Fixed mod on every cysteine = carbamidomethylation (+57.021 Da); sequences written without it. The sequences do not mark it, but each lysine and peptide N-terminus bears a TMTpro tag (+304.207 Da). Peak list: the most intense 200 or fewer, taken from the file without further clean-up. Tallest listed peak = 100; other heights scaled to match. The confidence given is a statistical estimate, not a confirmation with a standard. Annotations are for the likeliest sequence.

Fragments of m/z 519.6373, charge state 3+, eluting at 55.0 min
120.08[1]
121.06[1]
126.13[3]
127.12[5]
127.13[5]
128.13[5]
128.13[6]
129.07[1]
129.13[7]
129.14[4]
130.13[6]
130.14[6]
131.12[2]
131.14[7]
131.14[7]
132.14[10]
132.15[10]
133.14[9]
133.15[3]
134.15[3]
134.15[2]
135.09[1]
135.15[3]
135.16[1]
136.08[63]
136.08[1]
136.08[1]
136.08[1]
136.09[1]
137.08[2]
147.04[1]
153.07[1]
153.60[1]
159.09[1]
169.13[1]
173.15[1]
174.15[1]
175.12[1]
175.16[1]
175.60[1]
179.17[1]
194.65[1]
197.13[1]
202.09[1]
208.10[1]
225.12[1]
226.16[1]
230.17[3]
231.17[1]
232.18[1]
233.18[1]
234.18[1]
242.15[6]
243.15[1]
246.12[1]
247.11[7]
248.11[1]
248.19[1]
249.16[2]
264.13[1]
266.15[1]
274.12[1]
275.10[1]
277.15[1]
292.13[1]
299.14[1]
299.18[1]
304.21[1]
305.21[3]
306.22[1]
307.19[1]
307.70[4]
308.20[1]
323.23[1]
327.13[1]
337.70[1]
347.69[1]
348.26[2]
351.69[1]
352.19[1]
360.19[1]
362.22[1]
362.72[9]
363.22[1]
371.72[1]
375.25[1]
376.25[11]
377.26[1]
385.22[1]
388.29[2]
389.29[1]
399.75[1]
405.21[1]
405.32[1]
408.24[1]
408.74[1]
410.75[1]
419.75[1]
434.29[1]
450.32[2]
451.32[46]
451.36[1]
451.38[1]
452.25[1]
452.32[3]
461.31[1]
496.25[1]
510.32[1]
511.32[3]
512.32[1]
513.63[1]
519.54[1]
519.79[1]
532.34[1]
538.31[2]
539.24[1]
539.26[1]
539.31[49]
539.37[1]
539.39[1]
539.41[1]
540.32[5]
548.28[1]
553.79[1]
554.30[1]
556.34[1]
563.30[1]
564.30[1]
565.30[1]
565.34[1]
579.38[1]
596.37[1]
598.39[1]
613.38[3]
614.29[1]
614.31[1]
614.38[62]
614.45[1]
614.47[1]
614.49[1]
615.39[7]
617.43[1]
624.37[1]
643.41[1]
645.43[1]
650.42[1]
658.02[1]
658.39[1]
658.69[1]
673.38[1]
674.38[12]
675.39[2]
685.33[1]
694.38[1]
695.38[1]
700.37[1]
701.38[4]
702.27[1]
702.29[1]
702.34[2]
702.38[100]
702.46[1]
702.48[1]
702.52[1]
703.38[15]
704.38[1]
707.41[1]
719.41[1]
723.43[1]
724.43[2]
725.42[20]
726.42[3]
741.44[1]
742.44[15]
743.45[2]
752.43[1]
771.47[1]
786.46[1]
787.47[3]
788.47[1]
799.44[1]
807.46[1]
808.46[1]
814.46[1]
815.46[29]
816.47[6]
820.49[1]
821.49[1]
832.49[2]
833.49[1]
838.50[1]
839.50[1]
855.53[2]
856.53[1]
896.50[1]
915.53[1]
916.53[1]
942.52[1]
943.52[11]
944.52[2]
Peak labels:
451.32 → y1
226.16 → y1^2
614.38 → y2
307.70 → y2^2
742.44 → y3
371.72 → y3^2
855.53 → y4
376.25 → b1
539.31 → b2
702.38 → b3
815.46 → b4
943.52 → b5
434.29 → y1-17
596.37 → y2-18
299.18 → y2-17^2
724.43 → y3-18
725.42 → y3-17
838.50 → y4-17
419.75 → y4-17^2
348.26 → a1
511.32 → a2
674.38 → a3
787.47 → a4
915.53 → a5
513.63 → precursor-18^3
242.15 → internal LQ
249.16 → internal YL-28
264.13 → internal QY-28
277.15 → internal YL
292.13 → internal QY
299.14 → internal YY-28
327.13 → internal YY
405.21 → internal YLQ
136.08 → Y immonium
305.21 → cleaved tag
126.13 → reporter
127.12 → reporter
127.13 → reporter
128.13 → reporter
128.13 → reporter
129.13 → reporter
129.14 → reporter
130.13 → reporter
130.14 → reporter
131.14 → reporter
131.14 → reporter
132.14 → reporter
132.15 → reporter
133.14 → reporter
133.15 → reporter
134.15 → reporter
134.15 → reporter
135.15 → reporter
135.16 → reporter
243.15 → internal LQ M+1
306.22 → cleaved tag M+1
308.20 → y2^2 M+1
377.26 → b1 M+1
512.32 → a2 M+1
675.39 → a3 M+1
726.42 → y3-17 M+1
743.45 → y3 M+1
788.47 → a4 M+1
816.47 → b4 M+1
839.50 → y4-17 M+1
856.53 → y4 M+1
916.53 → a5 M+1
944.52 → b5 M+1
ID: AYYLQYK 0.99
Mods: only the fixed ones | Elemental formula: C63[13C]14H115N11[15N]4O18 | From protein: Superoxide dismutase [Mn], mitochondrial (Sod2, P09671) | Protein positions: 188-194 | Neutral mass: 1555.890 Da | Order not fixed by the main ion series: none

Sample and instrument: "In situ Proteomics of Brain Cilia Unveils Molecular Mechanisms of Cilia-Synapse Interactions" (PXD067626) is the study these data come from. Sample species: Mus musculus. Sample details: extract: streptavidin-enriched biotinylated proteins; fraction: fraction 9. Digest: trypsin. Fragmentation was carried out by HCD.